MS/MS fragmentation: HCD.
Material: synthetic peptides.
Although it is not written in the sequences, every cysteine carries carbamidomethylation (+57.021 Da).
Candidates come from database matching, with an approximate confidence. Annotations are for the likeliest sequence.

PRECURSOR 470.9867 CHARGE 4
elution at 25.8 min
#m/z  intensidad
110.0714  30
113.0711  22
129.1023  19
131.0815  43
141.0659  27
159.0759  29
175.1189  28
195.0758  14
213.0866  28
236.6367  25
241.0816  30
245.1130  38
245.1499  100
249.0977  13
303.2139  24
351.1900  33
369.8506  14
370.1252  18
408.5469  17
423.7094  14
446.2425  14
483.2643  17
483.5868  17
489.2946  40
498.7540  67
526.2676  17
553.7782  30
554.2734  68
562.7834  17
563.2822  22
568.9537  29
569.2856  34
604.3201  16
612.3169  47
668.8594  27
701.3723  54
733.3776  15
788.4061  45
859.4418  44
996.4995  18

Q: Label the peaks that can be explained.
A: [(110.07, "immonium H"), (131.08, "a2"), (141.07, "b2-H2O"), (159.08, "b2"), (175.12, "y1"), (213.09, "int(PD)"), (236.64, "y3-NH3++"), (245.15, "y3++"), (303.21, "y2"), (351.19, "y5++"), (408.55, "y10+++"), (446.24, "y11+++"), (489.29, "y3"), (498.75, "y8++"), (553.78, "y9-H2O++"), (554.27, "y9-NH3++"), (562.78, "y9++"), (563.28, "y9++ iso1"), (604.32, "y4"), (612.32, "y10++"), (668.86, "y11++"), (701.37, "y5"), (733.38, "y12++"), (788.41, "y6"), (859.44, "y7"), (996.50, "y8")]

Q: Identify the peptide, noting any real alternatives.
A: GTQEELVQHASPDWKR
Confidence in the match: 99%

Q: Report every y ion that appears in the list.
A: y1, y2, y3, y4, y5, y6, y7, y8, y9, y10, y11 and y12.

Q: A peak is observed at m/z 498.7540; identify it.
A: m/z 498.7540 corresponds to y8++, i.e. the last 8 residues (HASPDWKR), charge 2+.

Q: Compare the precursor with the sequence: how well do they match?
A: Computed m/z 470.9867, giving 0.0 ppm error.

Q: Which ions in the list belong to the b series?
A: b2.